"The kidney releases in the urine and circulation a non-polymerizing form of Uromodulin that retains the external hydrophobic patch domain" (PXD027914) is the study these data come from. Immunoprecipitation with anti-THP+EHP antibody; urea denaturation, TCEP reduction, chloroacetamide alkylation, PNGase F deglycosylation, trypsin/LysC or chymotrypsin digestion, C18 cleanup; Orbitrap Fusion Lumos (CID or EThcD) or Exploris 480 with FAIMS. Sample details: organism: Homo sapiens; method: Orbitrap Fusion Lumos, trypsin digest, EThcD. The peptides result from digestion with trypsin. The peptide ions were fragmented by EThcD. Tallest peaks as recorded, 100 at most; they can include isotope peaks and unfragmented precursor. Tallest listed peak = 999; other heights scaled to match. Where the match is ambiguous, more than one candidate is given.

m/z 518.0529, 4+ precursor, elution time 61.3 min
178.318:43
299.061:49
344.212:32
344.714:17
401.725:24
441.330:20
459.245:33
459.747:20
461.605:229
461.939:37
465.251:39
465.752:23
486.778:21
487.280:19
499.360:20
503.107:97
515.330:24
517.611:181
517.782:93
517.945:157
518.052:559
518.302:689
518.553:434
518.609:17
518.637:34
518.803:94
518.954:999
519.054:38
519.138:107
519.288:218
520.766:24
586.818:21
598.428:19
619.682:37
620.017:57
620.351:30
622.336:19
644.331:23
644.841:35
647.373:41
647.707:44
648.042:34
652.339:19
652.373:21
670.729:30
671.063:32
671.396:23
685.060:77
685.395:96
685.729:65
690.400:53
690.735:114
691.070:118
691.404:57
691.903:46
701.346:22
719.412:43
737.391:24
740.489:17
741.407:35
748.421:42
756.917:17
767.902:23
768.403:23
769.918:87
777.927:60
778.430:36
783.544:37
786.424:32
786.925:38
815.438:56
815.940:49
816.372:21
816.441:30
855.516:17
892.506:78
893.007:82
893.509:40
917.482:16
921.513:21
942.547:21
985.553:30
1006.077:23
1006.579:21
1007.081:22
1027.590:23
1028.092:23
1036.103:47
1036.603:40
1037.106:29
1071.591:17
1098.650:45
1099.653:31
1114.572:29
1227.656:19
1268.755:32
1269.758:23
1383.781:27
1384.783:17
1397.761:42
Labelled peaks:
- 652.339: y11++
- 619.682: y17+++
- 985.553: y18++
- 344.212: z5++
- 401.725: z6++
- 486.778: z8++
- 586.818: z10++
- 644.331: z11++
- 786.424: z14++
- 499.360: c5
- 598.428: c6
- 783.544: c8
- 1098.650: c11
- 1268.755: c13
- 1383.781: c14
- 892.506: c17++
- 647.373: c18+++
- 441.330: c4-H
- 518.052: precursor++++
- 690.400: precursor+++
- 344.714: z5++ iso1
- 487.280: z8++ iso1
- 518.302: precursor++++ iso1
- 518.553: precursor++++ iso2
- 518.803: precursor++++ iso3
- 620.017: y17+++ iso1
- 620.351: y17+++ iso2
- 647.707: c18+++ iso1
- 648.042: c18+++ iso2
- 690.735: precursor+++ iso1
- 691.070: precursor+++ iso2
- 691.404: precursor+++ iso3
- 786.925: z14++ iso1
- 893.007: c17++ iso1
- 893.509: c17++ iso2
- 1099.653: c11 iso1
- 1269.758: c13 iso1
- 1384.783: c14 iso1
Top hit: VLLVGVGKDAELGDRPFRK (very strong, 99%)
Calculated monoisotopic mass: 2068.1793 Da
Matched intensity: 44%
Backbone bonds with an ion: 11 of 18
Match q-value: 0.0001
Neutral mass: 2068.182 Da
Stretches of unproven order: L3-G5, G7-K8, A10-E11, L12-G13, R15-F17